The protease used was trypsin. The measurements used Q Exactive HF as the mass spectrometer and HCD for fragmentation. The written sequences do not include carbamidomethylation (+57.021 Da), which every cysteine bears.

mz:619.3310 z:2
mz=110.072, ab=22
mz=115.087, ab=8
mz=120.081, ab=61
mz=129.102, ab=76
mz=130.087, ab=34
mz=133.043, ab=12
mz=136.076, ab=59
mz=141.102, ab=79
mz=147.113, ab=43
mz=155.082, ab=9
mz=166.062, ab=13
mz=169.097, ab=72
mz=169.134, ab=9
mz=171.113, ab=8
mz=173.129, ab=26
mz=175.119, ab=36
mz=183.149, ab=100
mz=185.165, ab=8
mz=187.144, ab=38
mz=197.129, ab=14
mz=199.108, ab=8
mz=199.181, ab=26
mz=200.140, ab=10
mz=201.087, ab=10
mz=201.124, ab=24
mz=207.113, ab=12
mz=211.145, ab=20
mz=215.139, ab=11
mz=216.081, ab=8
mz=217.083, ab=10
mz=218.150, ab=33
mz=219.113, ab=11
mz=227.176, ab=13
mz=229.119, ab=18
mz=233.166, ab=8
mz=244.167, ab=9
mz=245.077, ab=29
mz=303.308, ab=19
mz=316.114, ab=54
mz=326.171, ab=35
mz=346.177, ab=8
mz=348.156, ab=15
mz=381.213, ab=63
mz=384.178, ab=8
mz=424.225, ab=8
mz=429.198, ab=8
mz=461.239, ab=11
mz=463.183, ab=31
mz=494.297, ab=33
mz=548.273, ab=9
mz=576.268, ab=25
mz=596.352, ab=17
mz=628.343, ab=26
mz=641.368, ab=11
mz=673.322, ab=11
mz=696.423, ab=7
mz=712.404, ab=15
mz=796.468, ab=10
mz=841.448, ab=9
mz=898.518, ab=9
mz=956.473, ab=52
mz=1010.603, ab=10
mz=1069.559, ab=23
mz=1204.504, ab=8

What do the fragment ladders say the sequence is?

Neutral precursor mass: 1236.647 Da, from m/z 619.3310 at charge 2+.

y series, C-terminal residue first, counted from water plus a proton (19.018):
y1 147.113: +128.095 = K
y2 218.150: +71.037 = A
y3 381.213: +163.063 = Y
y4 494.297: +113.084 = L/I
y5 641.368: +147.071 = F
y6 712.404: +71.036 = A
y7 841.448: +129.044 = E
y8 956.473: +115.025 = D
y9 1069.559: +113.086 = L/I
Last y -> MH+ (whole peptide): 168.10 = tentatively A + P, order unknown

Result: {168.10}LDEAFLYAK, incomplete where a mass is shown. L stands for leucine or isoleucine, which have the same mass.

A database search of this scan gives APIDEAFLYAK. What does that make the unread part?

- AP: calculated 168.090, observed 168.10
The peptide's calculated mass is 1236.639 Da.

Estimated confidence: 0.99
Annotated peaks: 147.113 (y(1)), 218.150 (y(2)), 381.213 (y(3)), 494.297 (y(4)), 641.368 (y(5)), 712.404 (y(6)), 841.448 (y(7)), 956.473 (y(8)), 1069.559 (y(9)), 169.097 (b(2)), 129.102 (y(1)-H2O), 130.087 (y(1)-NH3), 200.140 (y(2)-H2O), 201.124 (y(2)-NH3), 141.102 (a(2)), 183.149 (int(PI-CO)), 201.087 (int(EA)), 211.145 (int(PI)), 217.083 (int(DE-CO)), 219.113 (int(AF)), 229.119 (int(ID)), 245.077 (int(DE)), 316.114 (int(DEA)), 326.171 (int(PID)), 348.156 (int(EAF)), 424.225 (int(FLY)), 429.198 (int(IDEA)), 461.239 (int(EAFL)), 463.183 (int(DEAF)), 673.322 (int(PIDEAF)), 120.081 (imm(F)), 136.076 (imm(Y))